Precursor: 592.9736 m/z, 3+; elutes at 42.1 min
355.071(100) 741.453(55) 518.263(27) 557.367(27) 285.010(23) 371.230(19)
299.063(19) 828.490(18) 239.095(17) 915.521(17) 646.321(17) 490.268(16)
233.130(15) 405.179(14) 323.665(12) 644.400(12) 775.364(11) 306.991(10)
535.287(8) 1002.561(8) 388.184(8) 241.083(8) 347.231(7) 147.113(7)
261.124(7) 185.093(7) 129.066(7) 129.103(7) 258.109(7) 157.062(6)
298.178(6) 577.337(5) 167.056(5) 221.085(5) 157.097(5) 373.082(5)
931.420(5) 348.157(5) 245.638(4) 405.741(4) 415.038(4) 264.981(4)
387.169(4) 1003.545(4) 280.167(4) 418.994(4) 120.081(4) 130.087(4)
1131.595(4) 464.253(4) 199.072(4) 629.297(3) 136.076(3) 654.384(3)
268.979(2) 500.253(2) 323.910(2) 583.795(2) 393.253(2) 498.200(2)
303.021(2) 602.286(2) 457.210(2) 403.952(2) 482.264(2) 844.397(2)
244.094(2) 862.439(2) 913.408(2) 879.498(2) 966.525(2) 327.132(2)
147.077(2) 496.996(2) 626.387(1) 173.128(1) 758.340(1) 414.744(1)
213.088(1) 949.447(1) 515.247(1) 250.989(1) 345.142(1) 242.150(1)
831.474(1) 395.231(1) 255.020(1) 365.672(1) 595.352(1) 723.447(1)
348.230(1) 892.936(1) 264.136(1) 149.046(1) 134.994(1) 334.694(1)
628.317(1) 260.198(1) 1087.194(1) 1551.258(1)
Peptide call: PYSGIQESSSPSPLSIK (confidence 0.99)
Monoisotopic mass: 1775.8941 Da | Precursor error: +2.7 ppm | Protein's organism: Homo sapiens | Order not fixed by the main ion series: P1-Y2, P13-L14
Matched peaks: y(7) (741.453), b(5) (518.263), y(5) (557.367), y(7)++ (371.230), y(8) (828.490), y(9) (915.521), b(6) (646.321), a(5) (490.268), a(2) (233.130), b(4) (405.179), y(6) (644.400), b(7) (775.364), y(3) (347.231), y(1) (147.113), b(2) (261.124), internal-SP (185.093), y(1)-H2O (129.103), internal-QE (258.109), internal-SPL (298.178), internal-SP-CO (157.097), b(9)-H2O (931.420), b(3) (348.157), y(8)-H2O++ (405.741), b(4)-H2O (387.169), internal-SPL-H2O (280.167), y(1)-NH3 (130.087), y(11) (1131.595), b(6)-NH3 (629.297), immonium Y (136.076), b(5)-H2O (500.253), internal-PSPLS (482.264), internal-QES-H2O (327.132), y(6)-H2O (626.387), b(7)-NH3 (758.340), y(8)++ (414.744), internal-QES (345.142), internal-IQ (242.150), internal-PSPL (395.231), y(7)-H2O (723.447), b(6)-H2O (628.317), y(2) (260.198)

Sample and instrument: Sample: Homo sapiens. Fragmentation technique: HCD.